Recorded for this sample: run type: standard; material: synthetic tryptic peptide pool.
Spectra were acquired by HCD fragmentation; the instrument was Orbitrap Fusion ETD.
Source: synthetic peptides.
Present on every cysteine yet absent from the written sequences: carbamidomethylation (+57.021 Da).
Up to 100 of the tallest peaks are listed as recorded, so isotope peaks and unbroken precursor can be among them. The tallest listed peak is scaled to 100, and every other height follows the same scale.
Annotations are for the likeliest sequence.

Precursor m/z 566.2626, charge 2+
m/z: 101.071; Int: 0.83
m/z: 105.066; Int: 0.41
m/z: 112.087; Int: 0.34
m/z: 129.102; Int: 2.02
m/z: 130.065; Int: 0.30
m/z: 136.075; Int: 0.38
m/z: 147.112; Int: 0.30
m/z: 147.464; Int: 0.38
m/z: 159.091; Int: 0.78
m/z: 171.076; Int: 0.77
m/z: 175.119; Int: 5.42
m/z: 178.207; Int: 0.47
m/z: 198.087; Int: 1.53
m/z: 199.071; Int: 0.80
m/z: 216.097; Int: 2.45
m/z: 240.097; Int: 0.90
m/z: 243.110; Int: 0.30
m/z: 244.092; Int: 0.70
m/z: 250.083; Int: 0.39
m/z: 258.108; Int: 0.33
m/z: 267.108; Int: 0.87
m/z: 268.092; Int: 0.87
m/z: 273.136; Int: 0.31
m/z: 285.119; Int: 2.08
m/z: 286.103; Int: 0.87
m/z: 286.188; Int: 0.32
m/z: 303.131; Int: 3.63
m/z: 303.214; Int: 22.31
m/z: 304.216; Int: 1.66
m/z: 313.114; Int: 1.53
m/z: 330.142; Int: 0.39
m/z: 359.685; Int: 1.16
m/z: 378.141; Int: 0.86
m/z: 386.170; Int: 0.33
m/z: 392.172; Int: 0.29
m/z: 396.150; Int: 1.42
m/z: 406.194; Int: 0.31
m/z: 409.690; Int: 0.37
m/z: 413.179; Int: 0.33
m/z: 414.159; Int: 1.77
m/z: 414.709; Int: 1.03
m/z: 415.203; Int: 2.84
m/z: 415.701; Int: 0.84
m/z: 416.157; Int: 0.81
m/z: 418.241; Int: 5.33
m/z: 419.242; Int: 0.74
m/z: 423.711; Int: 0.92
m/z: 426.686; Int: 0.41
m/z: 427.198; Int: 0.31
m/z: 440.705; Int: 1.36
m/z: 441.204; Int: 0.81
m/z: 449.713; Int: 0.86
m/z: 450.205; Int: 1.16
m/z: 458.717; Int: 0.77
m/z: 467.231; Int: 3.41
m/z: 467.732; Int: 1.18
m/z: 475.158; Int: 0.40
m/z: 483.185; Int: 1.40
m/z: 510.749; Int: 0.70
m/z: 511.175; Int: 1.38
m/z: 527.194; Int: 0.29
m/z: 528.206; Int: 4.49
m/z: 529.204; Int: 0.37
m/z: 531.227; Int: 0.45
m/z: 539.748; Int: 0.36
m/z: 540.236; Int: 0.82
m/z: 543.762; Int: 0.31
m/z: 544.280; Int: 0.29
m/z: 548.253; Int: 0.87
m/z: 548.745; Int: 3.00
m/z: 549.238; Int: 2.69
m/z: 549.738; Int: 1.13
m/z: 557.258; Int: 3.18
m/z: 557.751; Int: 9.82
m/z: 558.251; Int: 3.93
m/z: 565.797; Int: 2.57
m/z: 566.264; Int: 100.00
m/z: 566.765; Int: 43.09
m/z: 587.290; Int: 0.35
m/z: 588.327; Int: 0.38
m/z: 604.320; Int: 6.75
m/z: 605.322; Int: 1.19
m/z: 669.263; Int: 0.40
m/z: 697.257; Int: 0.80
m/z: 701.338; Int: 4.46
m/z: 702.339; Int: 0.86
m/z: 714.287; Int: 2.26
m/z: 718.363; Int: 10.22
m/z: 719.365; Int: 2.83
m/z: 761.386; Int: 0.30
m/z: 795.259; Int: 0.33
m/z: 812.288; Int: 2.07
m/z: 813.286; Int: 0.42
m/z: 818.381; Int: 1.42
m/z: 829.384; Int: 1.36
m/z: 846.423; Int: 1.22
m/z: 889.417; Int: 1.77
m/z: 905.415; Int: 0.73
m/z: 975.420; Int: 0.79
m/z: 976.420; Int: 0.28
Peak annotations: 566.264 precursor++, 566.765 precursor++ iso1, 303.214 y2, 718.363 y5, 557.751 precursor-NH3++, 604.320 y4, 175.119 y1, 418.241 y3, 528.206 b5, 701.338 y5-NH3, 558.251 precursor-NH3++ iso1, 303.131 SSQ internal, 467.231 y7++, 557.258 precursor-H2O++, 415.203 y6-NH3++, 719.365 y5 iso1, 216.097 SQ internal, 714.287 b6, 285.119 SSQ-H2O internal, 812.288 b7-NH3, 414.159 b4, 304.216 y2 iso1, 198.087 SQ-H2O internal, 396.150 b4-H2O, 511.175 b5-NH3, 846.423 y6, 605.322 y4 iso1, 467.732 y7++ iso1, 359.685 y5++, 414.709 y6-H2O++, 423.711 y6++, 286.103 b3, 268.092 b3-H2O, 702.339 y5-NH3 iso1, 415.701 y6-NH3++ iso1, 101.071 imm. Q, 416.157 NWD internal, 199.071 b2, 697.257 b6-NH3, 159.091 imm. W, 458.717 y7-NH3++, 171.076 a2, 419.242 y3 iso1, 510.749 y8++, 813.286 b7-NH3 iso1, 330.142 SQN internal, 529.204 b5 iso1, 587.290 y4-NH3, 112.087 imm. R-NH3, 258.108 a3, 386.170 a4, 286.188 y2-NH3, 243.110 QN internal
Likeliest peptide: (-17.03)-QSSQNWDKR
How sure: 99%
Mods: cyclisation to pyroglutamate on the N-terminus; Chemical formula: C47H70N16O17; Calculated monoisotopic mass: 1130.5105 Da; Mass error: +0.1 ppm; Matched intensity: 88%; Residues the ladder does not order: none